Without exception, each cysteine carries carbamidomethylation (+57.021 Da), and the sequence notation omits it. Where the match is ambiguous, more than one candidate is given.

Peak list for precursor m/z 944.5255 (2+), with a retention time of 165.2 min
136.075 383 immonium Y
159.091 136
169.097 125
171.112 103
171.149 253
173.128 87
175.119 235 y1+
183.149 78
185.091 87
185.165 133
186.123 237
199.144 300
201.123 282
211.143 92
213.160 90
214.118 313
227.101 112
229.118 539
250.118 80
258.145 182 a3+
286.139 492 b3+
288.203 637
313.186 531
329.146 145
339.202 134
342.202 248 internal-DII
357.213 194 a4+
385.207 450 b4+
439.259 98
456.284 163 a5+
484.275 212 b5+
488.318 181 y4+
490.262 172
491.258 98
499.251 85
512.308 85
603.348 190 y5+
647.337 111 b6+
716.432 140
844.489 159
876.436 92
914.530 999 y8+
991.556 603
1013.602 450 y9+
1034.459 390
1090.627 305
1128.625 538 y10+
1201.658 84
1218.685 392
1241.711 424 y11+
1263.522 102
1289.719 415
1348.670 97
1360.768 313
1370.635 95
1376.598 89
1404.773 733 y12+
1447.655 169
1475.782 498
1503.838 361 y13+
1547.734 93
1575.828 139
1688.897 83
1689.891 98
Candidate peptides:
1. N(deam)GIVVYLDVPLTDIISR - 95%
Modifications: deamidation on N1 | Calculated monoisotopic mass: 1887.0353 Da | Bond coverage: 10 of 16 | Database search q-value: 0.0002 | Species: Mus musculus | Precursor neutral mass: 1887.036 Da

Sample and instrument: This sample is of Mus musculus origin. Sample details: genotype: wild type. Protein cleavage by trypsin. Instrument = Q Exactive Plus; fragmentation = HCD.